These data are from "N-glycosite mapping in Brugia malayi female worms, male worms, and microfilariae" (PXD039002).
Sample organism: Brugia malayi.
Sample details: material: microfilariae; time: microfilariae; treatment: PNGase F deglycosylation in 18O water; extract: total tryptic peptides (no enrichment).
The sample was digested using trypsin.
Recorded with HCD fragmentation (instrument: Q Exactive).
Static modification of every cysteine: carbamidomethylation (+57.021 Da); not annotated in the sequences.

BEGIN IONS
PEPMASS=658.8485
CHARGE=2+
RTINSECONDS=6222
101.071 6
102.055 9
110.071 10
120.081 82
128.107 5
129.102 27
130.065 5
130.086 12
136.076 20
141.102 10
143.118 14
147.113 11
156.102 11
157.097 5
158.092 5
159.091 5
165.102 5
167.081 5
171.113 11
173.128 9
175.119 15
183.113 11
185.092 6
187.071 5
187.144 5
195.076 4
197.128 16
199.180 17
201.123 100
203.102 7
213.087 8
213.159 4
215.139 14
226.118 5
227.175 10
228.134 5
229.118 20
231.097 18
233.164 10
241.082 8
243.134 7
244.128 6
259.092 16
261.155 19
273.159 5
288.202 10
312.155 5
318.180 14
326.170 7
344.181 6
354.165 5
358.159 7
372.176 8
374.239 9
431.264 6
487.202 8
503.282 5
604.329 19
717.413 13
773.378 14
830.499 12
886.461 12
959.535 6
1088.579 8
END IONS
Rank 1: DIEELLTEINK
ID confidence: very high
Other candidates: none found
Mods: none
Error: -3.5 ppm
Backbone bonds with an ion: 9 of 10
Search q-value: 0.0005
Interpreted peaks:
y(1) +K	147.113
y(2) +N	261.155
y(3) +I	374.239
y(4) +E	503.282
y(5) +T	604.329
y(6) +L	717.413
y(7) +L	830.499
y(8) +E	959.535
y(9) +E	1088.579
b(2) +DI	229.118
b(3) +E	358.159
b(4) +E	487.202
y(1)-H2O	129.102
y(1)-NH3	130.086
y(2)-NH3	244.128
a(2)	201.123
internal-LTE-H2O	326.170
internal-LTE	344.181
internal-IEE-H2O	354.165
internal-IEE	372.176
E immonium	102.055